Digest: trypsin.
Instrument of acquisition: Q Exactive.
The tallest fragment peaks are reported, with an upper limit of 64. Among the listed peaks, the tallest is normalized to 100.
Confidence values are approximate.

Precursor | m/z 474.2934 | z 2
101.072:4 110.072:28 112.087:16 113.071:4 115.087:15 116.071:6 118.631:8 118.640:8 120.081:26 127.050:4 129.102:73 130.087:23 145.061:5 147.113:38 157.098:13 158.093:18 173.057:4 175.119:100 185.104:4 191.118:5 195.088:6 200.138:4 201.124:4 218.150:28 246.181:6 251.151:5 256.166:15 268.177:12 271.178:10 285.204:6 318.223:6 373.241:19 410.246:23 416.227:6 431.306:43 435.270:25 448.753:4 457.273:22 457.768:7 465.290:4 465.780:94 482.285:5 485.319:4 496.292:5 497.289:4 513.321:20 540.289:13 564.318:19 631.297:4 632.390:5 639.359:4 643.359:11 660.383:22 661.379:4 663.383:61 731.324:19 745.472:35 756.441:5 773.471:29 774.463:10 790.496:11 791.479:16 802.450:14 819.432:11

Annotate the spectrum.
175.12: y1 | 435.27: y3 | 564.32: y4 | 663.38: y5 | 410.25: y6++ | 285.20: b2 | 660.38: b5 | 773.47: b6 | 158.09: y1-NH3 | 271.18: y2-NH3 | 268.18: b2-NH3 | 496.29: b4-NH3 | 643.36: b5-NH3 | 756.44: b6-NH3 | 632.39: a5 | 745.47: a6 | 465.29: parent-H2O++ | 465.78: parent-NH3++ | 112.09: imm(R-NH3) | 120.08: imm(F)

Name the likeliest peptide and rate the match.
#1 KRVEFLR (prob. 99%)

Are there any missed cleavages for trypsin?
The missed-cleavage count is 2, with no cut after K1 and R2.

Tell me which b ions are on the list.
b2, b5 and b6.